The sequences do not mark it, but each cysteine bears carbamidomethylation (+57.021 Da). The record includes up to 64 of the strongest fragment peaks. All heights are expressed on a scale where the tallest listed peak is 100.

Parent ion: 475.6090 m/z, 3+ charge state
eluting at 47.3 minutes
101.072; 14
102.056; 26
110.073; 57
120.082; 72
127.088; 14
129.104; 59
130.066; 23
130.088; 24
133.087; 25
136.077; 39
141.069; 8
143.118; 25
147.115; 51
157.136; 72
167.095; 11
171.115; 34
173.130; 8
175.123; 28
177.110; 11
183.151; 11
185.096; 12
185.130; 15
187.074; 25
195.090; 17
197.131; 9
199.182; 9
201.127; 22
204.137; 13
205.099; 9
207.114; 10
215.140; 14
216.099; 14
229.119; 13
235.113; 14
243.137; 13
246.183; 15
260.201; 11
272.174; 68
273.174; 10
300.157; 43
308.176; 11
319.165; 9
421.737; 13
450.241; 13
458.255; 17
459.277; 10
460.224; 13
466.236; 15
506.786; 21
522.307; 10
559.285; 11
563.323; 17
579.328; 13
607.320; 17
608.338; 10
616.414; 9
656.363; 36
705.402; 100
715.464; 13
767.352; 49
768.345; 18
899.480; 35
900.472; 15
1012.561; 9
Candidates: {"LGELLGHPSFQVK": "99%"}
Theoretical neutral mass: 1423.7823 Da; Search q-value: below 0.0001; Organism: Homo sapiens; Precursor neutral mass: 1423.805 Da; Residues the ladder does not order: S9-Q11
Fragment matches: 147.115 -> y1, 246.183 -> y2, 608.338 -> y5, 705.402 -> y6, 421.737 -> y7^2+, 899.480 -> y8, 450.241 -> y8^2+, 1012.561 -> y9, 506.786 -> y9^2+, 563.323 -> y10^2+, 656.363 -> y12^2+, 171.115 -> b2, 300.157 -> b3, 129.104 -> y1-18, 130.088 -> y1-17, 143.118 -> a2, 308.176 -> int. LGH, 460.224 -> int. PSFQ, 101.072 -> imm(Q), 102.056 -> imm(E), 110.073 -> imm(H), 120.082 -> imm(F)

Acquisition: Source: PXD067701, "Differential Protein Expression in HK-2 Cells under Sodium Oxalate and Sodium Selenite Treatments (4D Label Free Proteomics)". Organism of origin: Homo sapiens. Experimental condition: strain: HK-2; material: cells. The sample was digested using trypsin. Mass spectrometer Q Exactive, fragmentation HCD.